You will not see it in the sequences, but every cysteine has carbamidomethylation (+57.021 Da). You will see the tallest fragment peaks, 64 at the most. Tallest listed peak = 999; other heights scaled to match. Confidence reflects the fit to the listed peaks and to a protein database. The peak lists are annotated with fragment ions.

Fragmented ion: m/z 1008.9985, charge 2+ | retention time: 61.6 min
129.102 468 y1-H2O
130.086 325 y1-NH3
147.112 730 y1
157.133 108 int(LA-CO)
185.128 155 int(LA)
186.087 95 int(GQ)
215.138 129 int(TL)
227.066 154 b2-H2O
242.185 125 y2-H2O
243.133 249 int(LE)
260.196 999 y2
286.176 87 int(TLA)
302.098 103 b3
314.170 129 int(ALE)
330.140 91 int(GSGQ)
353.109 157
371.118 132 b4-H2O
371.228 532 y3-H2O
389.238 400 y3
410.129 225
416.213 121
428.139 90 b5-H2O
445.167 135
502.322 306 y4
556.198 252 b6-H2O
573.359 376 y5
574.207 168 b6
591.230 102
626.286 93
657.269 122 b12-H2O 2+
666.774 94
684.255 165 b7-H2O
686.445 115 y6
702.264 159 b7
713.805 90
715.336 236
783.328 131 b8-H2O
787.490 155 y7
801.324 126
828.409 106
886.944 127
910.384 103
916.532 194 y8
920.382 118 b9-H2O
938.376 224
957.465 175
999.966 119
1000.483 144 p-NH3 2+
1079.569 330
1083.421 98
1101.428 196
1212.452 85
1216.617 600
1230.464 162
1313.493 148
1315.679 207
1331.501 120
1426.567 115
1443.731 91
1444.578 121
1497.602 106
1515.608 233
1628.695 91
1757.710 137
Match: EDGSGQQVHYETLALELK [very high]
Modifications: none; Theoretical neutral mass: 2015.9800 Da; Intensity explained: 60%; Bond coverage: 11 of 17; Order not shown by the fragments: E1-G3, S4-Q6, V8-Y10

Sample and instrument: The sample was obtained from Homo sapiens. The sample: clinical group: histologically normal; time: adult; material: ovary; extract: basic reversed-phase peptide fractionation; method: basic reversed-phase fractionation, LTQ Orbitrap Elite; fraction: 05. The protease here was trypsin. Note that fragmentation was by HCD.